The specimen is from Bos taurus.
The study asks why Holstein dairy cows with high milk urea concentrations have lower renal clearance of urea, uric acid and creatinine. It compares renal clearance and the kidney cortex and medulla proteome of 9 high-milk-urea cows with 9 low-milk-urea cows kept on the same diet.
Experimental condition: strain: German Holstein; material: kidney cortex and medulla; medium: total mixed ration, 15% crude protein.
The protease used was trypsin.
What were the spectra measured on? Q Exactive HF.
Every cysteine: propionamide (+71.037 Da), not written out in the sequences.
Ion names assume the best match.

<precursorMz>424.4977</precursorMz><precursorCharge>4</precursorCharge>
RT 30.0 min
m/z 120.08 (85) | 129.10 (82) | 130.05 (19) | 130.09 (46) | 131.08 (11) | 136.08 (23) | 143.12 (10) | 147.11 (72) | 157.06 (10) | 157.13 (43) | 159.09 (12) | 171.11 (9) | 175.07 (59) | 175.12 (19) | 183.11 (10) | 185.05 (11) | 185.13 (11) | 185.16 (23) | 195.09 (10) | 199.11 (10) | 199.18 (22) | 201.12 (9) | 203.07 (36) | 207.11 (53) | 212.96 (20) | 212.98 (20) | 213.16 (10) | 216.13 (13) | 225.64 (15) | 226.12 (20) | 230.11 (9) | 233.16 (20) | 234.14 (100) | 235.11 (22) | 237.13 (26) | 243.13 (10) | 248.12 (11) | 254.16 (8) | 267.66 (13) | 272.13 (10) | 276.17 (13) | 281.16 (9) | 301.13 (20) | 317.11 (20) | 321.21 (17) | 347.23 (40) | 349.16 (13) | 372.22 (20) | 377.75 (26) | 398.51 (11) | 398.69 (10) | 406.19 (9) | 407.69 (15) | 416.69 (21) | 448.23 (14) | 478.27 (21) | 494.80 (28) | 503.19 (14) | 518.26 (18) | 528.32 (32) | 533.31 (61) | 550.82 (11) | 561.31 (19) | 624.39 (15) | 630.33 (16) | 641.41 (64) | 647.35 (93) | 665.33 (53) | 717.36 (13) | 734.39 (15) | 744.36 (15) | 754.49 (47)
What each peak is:
  120.08 Imm-F
  129.10 y(1)-H2O
  130.09 y(1)-NH3
  147.11 y(1)
  185.16 a(2)
  213.16 b(2)
  230.11 internal-GAT
  281.16 b(6)-H2O²⁺
  321.21 y(5)²⁺
  372.22 y(3)
  377.75 y(6)²⁺
  478.27 b(5)
  494.80 y(8)²⁺
  528.32 y(4)
  561.31 b(6)-H2O
  624.39 y(5)-NH3
  641.41 y(5)
  754.49 y(6)
Interpretation: LVHGATQSFIIRPQK [0.99]
PTMs: none; Chemical formula: C77H127N23O20; Calculated mass: 1693.9628 Da; Share of listed intensity explained: 34%; Cleavages seen: 8 of 14; Source protein: Focal adhesion kinase 1 (PTK2, F1MS29); Protein positions: 350-364; Order not shown by the fragments: L1-V2, H3-A5, T6-Q7, S8-F9, P13-Q14
Likely also present: DSNWISK (2+, m/z 425.21): b(2) 203.07, y(2) 234.14, b(3) 317.11, y(3) 347.23, b(4) 503.19, y(4) 533.31, y(5) 647.35, y(6) 734.39